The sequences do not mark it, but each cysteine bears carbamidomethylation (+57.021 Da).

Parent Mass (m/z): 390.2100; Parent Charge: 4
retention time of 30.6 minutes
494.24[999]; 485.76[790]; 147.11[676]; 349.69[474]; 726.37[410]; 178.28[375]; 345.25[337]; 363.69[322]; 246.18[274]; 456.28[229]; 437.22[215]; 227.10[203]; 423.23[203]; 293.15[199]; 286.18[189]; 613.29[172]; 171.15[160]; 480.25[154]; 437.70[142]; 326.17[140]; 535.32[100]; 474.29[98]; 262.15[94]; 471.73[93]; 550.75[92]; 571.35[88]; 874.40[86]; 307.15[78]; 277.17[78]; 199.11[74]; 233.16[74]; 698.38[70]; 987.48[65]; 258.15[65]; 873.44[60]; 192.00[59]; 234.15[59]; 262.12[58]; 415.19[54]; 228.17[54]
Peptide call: LFRDGHFNPEVVK, probability 99%
Mods: none; Calculated mass: 1556.8100 Da; Share of listed intensity explained: 58%; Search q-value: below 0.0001; Measured neutral mass: 1556.811 Da
Labelled peaks:
147.11  y1+
246.18  y2+
345.25  y3+
474.29  y4+
571.35  y5+
286.18  y5++
726.37  b6+
363.69  b6++
873.44  b7+
437.22  b7++
987.48  b8+
494.24  b8++
228.17  y2-H2O+
456.28  y4-H2O+
277.17  y5-H2O++
233.16  a2+
698.38  a6+
199.11  PE-CO internal
227.10  PE internal
262.12  FN internal
326.17  PEV internal

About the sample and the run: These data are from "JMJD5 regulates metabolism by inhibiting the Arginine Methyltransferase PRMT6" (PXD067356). The study covers Homo sapiens and Mus musculus. The sample: genotype: JMJD5 wild type. Proteins were proteolysed with trypsin. The fragmentation method was HCD, and the measurements were made on Orbitrap Fusion Lumos.